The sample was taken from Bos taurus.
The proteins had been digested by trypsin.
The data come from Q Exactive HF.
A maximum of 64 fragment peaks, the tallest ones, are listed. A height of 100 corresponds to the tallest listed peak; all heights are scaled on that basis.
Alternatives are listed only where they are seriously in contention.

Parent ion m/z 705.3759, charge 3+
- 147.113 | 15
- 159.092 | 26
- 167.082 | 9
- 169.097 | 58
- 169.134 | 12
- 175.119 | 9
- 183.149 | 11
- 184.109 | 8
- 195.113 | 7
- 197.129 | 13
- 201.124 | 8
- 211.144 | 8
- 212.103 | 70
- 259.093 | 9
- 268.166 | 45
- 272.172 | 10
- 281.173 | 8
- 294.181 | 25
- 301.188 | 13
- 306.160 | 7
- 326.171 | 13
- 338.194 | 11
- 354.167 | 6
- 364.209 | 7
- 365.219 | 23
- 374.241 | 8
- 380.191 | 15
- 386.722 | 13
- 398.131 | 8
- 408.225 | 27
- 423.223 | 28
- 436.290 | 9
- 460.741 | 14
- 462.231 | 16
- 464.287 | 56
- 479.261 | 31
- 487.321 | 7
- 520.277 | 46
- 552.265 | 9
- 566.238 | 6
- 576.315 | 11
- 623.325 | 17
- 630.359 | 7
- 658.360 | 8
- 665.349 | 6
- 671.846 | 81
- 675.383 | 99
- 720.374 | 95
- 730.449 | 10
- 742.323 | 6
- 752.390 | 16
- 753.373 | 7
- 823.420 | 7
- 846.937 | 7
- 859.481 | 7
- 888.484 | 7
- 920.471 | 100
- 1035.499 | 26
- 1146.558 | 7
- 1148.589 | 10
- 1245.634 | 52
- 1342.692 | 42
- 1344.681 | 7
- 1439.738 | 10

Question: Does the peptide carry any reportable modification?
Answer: No, none to report.

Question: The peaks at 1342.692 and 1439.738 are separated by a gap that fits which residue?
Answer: The residue mass of proline (P) is 97.053, which matches the gap of 97.046.

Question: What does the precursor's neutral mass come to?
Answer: That works out to 2113.106 Da: (m/z − 1.00728) × 3.

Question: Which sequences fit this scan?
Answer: PAVPVPNPPPIDPASLEEFK - 99%

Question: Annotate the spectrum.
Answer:
y8+ 920.471
b7+ 675.383
y13++ 720.374
y12++ 671.846
int(PN) 212.103
b2+ 169.097
b5+ 464.287
y11+ 1245.634
int(PPPID) 520.277
b3+ 268.166
y12+ 1342.692
y3+ 423.223
int(PVPN) 408.225
y9+ 1035.499
y2+ 294.181
b4+ 365.219
y11++ 623.325
y6+ 752.390
y1+ 147.113
y8++ 460.741
int(VP) 197.129
int(PID) 326.171
int(VP-CO) 169.134
int(PI-CO) 183.149
y13+ 1439.738
y10+ 1148.589
a5+ 436.290
int(EE) 259.093
y4+ 552.265
int(PI) 211.144
int(PN-CO) 184.109
b7-NH3+ 658.360
int(SL) 201.124
int(PP) 195.113
y7+ 823.420
y5+ 665.349